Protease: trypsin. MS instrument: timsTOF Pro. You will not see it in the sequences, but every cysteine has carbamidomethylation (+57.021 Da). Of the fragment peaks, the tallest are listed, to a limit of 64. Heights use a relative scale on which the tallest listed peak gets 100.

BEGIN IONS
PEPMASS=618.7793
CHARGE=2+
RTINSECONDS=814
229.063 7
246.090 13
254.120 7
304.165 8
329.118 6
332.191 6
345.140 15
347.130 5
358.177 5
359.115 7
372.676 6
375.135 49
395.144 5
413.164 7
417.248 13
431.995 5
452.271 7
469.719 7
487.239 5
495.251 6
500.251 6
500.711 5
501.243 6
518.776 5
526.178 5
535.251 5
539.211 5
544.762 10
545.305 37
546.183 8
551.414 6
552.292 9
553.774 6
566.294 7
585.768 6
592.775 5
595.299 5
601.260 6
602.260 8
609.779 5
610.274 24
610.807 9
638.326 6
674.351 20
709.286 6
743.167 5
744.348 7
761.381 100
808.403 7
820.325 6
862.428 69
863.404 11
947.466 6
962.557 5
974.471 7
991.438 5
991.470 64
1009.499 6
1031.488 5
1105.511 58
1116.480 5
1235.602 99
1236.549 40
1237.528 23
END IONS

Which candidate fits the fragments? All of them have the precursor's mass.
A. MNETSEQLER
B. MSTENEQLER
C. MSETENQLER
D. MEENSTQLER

Best fit: A
Matched b and y fragment ions: 11 for A, 6 for B, 5 for C and 5 for D.

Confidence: 99%
Peak labels: 229.063: b2-NH3 | 246.090: b2 | 304.165: y2 | 345.140: internal NET | 372.676: y6-NH3^2 | 375.135: b3 | 417.248: y3 | 487.239: y8-H2O^2 | 545.305: y4 | 546.183: b5-NH3 | 609.779: precursor-H2O^2 | 610.274: precursor-NH3^2 | 674.351: y5 | 744.348: y6-NH3 | 761.381: y6 | 820.325: b7 | 862.428: y7 | 991.470: y8 | 1105.511: y9 | 1236.549: precursor